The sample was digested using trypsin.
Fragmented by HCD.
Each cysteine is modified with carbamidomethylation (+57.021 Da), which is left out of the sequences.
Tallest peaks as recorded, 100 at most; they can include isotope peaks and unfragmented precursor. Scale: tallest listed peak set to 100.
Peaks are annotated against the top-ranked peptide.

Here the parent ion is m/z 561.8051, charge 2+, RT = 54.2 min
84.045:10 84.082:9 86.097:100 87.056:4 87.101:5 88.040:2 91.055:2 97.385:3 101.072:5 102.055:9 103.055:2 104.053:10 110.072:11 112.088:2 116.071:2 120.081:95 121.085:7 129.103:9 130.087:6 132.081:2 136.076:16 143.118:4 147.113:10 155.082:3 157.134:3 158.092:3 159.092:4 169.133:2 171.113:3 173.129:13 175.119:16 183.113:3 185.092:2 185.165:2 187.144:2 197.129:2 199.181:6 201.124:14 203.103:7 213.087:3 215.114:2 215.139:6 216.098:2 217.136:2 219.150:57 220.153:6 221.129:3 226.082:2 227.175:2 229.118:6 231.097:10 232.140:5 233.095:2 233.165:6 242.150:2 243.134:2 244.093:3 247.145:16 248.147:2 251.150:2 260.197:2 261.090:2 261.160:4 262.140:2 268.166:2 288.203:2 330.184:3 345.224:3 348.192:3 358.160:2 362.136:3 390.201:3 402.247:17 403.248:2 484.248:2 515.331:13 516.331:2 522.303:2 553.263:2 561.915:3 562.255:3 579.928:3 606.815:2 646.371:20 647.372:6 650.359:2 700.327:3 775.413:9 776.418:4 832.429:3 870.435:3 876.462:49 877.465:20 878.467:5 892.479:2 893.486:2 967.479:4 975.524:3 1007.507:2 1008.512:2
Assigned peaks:
- 175.119: y1 +R
- 232.140: y2 +G
- 345.224: y3 +I
- 402.247: y4 +G
- 515.331: y5 +L
- 646.371: y6 +M
- 775.413: y7 +E
- 876.462: y8 +T
- 975.524: y9 +V
- 247.145: b2 +FV
- 348.192: b3 +T
- 158.092: y1-NH3
- 215.114: y2-NH3
- 330.184: b3-H2O
- 219.150: a2
- 143.118: int(LG-CO)
- 171.113: int(LG)
- 173.129: int(VT-CO)
- 183.113: int(VT-H2O)
- 201.124: int(VT)
- 203.103: int(TE-CO)
- 213.087: int(TE-H2O)
- 231.097: int(TE)
- 233.095: int(EM-CO)
- 261.090: int(EM)
- 362.136: int(TEM)
- 84.045: E-H2O immonium
- 86.097: L/I immonium
- 102.055: E immonium
- 104.053: M immonium
- 112.088: R-NH3 immonium
- 120.081: F immonium
- 87.101: L/I immonium M+1
- 121.085: F immonium M+1
- 220.153: a2 M+1
- 248.147: b2 M+1
- 403.248: y4 M+1
- 516.331: y5 M+1
- 647.372: y6 M+1
- 776.418: y7 M+1
- 877.465: y8 M+1
- 878.467: y8 M+2
Sequence: FVTEMLGIGR
Confidence in the match: 0.99
Modifications: none
Calculated mass: 1121.5903 Da
Error: +4.7 ppm
Explained intensity: 73%
Precursor neutral mass: 1121.596 Da
Residues whose order the peaks leave open: none